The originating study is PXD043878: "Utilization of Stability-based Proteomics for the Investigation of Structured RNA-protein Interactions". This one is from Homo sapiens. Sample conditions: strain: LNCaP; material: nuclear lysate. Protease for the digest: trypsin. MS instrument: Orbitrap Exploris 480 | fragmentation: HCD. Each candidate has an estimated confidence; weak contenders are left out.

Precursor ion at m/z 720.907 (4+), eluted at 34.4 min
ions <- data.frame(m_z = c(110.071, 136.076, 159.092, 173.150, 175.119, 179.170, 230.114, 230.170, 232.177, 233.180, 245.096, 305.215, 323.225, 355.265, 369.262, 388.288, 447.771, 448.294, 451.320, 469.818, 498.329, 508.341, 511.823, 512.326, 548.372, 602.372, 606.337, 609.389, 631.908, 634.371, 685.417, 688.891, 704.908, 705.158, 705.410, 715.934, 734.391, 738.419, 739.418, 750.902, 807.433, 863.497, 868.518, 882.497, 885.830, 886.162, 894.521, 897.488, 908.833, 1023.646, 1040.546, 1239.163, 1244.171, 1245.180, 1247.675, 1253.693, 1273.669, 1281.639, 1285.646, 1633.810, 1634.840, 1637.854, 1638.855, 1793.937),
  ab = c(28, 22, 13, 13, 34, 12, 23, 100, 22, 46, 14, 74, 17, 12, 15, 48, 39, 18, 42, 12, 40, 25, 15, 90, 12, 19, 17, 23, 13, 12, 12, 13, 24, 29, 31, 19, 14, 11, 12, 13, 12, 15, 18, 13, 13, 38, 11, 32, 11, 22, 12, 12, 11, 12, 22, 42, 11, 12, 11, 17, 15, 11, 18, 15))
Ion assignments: y1 +K(+304.21) = 451.320 | y2 +G = 508.341 | y3 +T = 609.389 | y5 +RE = 894.521 | y5^2 = 447.771 | y8 +YTD = 1273.669 | y10^2 +NL = 750.902 | b1^2 +(+304.21)-K(+304.21) = 369.262 | b3^2 +TG = 448.294 | b4 +Q = 1023.646 | b4^2 = 512.326 | b6^2 +PM(+15.99) = 634.371 | b8-17^2 = 739.418 | precursor-64^4 = 704.908 | Y immonium = 136.076 | cleaved tag = 305.215 | precursor-64^4 iso1 = 705.158 | precursor-64^4 iso2 = 705.410
Top candidate: (+304.21)-K(+304.21)TGQPM(+15.99)INLYTDRETGK(+304.21) (confidence 99%)
Monoisotopic mass: 2879.5997 Da; Intensity explained: 35%; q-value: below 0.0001; Source protein: RNA-binding protein FUS (FUS, P35637); Neutral mass: 2879.599 Da; Residues the ladder does not order: T2-G3, P5-M6, N8-L9, Y10-D12, R13-E14